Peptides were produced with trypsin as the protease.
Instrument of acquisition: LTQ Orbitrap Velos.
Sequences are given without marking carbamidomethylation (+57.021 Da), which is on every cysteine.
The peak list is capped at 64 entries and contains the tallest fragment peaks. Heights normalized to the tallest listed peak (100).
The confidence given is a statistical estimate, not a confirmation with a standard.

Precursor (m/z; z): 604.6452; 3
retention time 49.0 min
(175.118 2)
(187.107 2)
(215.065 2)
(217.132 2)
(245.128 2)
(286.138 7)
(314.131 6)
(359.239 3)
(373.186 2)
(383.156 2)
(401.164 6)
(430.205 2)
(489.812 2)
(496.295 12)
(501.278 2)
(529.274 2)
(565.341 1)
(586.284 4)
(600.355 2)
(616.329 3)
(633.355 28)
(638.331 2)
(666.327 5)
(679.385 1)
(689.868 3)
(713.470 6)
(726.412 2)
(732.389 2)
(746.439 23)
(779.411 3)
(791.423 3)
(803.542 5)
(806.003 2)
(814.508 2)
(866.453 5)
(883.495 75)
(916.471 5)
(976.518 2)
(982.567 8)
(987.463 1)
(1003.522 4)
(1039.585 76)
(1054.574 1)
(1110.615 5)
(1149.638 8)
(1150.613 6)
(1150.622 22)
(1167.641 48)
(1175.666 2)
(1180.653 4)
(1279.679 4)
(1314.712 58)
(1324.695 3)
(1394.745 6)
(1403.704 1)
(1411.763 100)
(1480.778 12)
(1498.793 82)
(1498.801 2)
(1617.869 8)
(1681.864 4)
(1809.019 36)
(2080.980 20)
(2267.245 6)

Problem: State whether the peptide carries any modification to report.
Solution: Yes. Mods: acetylation on the N-terminus.

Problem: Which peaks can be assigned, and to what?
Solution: {"y1": 175.118, "int VS": 187.107, "b2": 215.065, "int PF-28": 217.132, "int PF": 245.128, "a3": 286.138, "b3": 314.131, "y3": 359.239, "int PFQ": 373.186, "b4-18": 383.156, "b4": 401.164, "int PFQG": 430.205, "y4": 496.295, "int PFQGV": 529.274, "y5-17": 616.329, "y5": 633.355, "int PFQGVH": 666.327, "y6": 746.439, "y7": 883.495, "y8": 982.567, "y9": 1039.585, "y10-17": 1150.622, "y10": 1167.641, "y11": 1314.712, "y12-17": 1394.745, "y12": 1411.763, "y13-18": 1480.778, "y13": 1498.801}

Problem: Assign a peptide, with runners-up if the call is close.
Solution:
1) [Acetyl]-GDVSPFQGVHLHHIAR (0.99)

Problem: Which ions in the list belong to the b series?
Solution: b2, b3 and b4.

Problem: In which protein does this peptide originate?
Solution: VOC domain-containing protein (LOC112287474, A0A2K1JZV6), residues 12 to 27.